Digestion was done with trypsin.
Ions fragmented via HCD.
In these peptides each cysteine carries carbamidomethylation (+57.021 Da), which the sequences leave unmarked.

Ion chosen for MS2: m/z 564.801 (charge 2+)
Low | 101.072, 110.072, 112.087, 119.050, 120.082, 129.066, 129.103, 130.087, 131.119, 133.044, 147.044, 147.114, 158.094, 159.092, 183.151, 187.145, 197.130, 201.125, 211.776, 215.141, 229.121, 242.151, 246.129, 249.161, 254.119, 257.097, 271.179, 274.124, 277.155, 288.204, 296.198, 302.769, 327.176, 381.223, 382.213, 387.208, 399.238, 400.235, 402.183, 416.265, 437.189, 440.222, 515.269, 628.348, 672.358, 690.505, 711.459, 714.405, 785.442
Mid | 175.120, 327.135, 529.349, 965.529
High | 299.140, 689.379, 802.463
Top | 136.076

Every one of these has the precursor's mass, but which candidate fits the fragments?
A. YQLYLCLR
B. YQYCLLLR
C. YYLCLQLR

C (YYLCLQLR).

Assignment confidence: 0.99
Identified fragments: y_1 = 175.120 | y_2 = 288.204 | y_3 = 416.265 | y_4 = 529.349 | y_5 = 689.379 | y_6 = 802.463 | y_7 = 965.529 | b_2 = 327.135 | b_3 = 440.222 | y_1-NH3 = 158.094 | y_2-NH3 = 271.179 | y_3-NH3 = 399.238 | y_5-NH3 = 672.358 | y_6-NH3 = 785.442 | a_2 = 299.140 | internal LQ = 242.151 | internal LC-CO = 246.129 | internal YL-CO = 249.161 | internal LC = 274.124 | internal YL = 277.155 | internal LCL = 387.208 | internal CLQ = 402.183 | internal YLC = 437.189 | internal LCLQ = 515.269 | Q immonium = 101.072 | R-NH3 immonium = 112.087 | C(cam) immonium = 133.044 | Y immonium = 136.076